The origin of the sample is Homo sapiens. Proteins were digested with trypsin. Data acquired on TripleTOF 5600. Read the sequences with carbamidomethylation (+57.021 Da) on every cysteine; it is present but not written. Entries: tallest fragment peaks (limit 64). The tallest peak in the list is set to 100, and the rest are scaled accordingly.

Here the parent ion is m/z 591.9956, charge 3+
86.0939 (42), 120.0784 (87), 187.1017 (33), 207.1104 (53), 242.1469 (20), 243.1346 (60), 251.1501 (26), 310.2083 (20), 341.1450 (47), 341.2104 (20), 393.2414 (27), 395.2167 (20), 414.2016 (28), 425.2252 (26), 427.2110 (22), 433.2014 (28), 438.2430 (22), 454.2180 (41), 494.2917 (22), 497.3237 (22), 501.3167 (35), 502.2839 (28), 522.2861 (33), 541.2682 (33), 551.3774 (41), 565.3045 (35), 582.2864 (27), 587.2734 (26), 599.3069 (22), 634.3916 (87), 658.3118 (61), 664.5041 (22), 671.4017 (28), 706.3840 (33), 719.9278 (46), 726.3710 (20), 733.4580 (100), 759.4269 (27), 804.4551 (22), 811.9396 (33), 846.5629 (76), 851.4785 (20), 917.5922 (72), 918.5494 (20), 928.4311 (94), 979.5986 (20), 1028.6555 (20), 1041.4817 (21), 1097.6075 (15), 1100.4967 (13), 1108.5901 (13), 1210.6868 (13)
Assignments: imm. L/I = 86.0939; imm. F = 120.0784; b(6) = 587.2734; y(5) = 634.3916; b(7) = 658.3118; y(13) 2+ = 671.4017; y(14) 2+ = 719.9278; y(6) = 733.4580; y(8) = 917.5922; b(10) = 928.4311
Top hit: MGFPPGAAQALVLQVFK
Probability correct: 0.99
PTMs: none
Elemental formula: C84H132N20O20S
Theoretical neutral mass: 1772.9647 Da
Mass error: +0.1 ppm
Backbone bonds with an ion: 8 of 16
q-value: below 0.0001
Source protein: NudC domain-containing protein 3 (NUDCD3, Q8IVD9)
Taxon: Homo sapiens
Residues the ladder does not order: M1-F3, P5-G6, A8-Q9, L13-K17